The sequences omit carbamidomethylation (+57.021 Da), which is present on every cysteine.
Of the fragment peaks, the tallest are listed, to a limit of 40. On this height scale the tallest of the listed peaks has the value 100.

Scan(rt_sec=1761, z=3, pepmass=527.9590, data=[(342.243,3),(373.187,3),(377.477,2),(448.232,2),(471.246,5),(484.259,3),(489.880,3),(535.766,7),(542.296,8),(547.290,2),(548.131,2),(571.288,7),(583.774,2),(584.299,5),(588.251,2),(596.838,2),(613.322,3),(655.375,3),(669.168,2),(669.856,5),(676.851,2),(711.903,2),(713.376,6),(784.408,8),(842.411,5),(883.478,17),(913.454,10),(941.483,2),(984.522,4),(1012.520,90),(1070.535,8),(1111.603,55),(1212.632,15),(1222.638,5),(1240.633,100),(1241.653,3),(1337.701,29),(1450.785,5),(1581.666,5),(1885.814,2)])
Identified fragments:
  342.243 y3
  655.375 b6
  1111.603 b10
  1337.701 b12
  1450.785 b13
  1222.638 b11-H2O
  713.376 int PHHIEV
First choice: VAPHHIEVEVEPIL (0.99)
Calculated monoisotopic mass: 1580.8562 Da
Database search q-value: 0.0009
Measured neutral mass: 1580.855 Da
Residues the ladder does not order: V1-I6, E7-V10

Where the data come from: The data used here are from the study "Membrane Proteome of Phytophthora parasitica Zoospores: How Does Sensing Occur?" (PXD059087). This sample is of Phytophthora nicotianae origin. Sample conditions: material: zoospore flagella membrane fraction; time: zoospore stage; medium: V8 liquid medium, then 2% water agar for 7 days, zoospores released in water; extract: membrane-enriched (Mem-PER), SDS-PAGE gel band in-gel tryptic digest. Proteolysis was carried out with trypsin. What were the spectra measured on? timsTOF Pro.